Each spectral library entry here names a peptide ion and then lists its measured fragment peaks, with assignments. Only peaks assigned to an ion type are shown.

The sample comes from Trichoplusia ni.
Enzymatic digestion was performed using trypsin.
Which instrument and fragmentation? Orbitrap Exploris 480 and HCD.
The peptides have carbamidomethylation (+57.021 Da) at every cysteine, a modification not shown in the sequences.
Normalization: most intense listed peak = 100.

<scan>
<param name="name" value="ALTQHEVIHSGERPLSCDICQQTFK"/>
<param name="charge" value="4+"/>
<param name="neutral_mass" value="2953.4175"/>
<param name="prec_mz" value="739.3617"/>
<mzs>120.0808 129.1024 130.0861 147.1127 157.1333 185.1283 212.1033 230.1138 249.0984 267.1080 286.1754 294.1822 367.1725 395.2278 479.2609 523.2860 677.6621 680.3344 688.3197 721.6018 734.8655 735.1133 779.3995 811.3773 847.7347 892.4873 919.9320 924.1085 924.4384 954.9369 963.4437 1015.9892 1031.9752 1072.5273 1088.5192 1089.0227 1138.0530 1202.5699 1271.6050</mzs>
<intensities>15.95 15.34 16.38 17.64 100.00 40.23 10.74 12.98 8.07 14.59 9.18 16.20 11.51 14.69 9.30 7.70 20.30 11.76 20.34 9.53 16.13 26.15 10.06 16.88 48.88 20.10 20.14 36.30 88.43 13.71 58.84 19.14 28.64 10.57 14.27 23.40 21.70 13.99 12.48</intensities>
<ion>"imm(F)" "y1-18" "y1-17" "y1" "a2" "b2" "internal TQ-18" "internal TQ" "internal HE-18" "internal HE" "b3" "y2" "internal TQH" "y3" "internal HEVI" "y4" "b18(3+)" "b6" "y17(3+)" "y24(4+)" "precursor-18(4+)" "precursor-17(4+)" "b7" "y6" "y21(3+)" "b8" "y15(2+)" "y23(3+)" "y23(3+)+i" "y16-17(2+)" "y16(2+)" "b18(2+)" "y17(2+)" "b19(2+)" "y18(2+)" "y18(2+)+i" "y19(2+)" "y20(2+)" "b22-18(2+)"</ion>
</scan>
Probability correct: 99%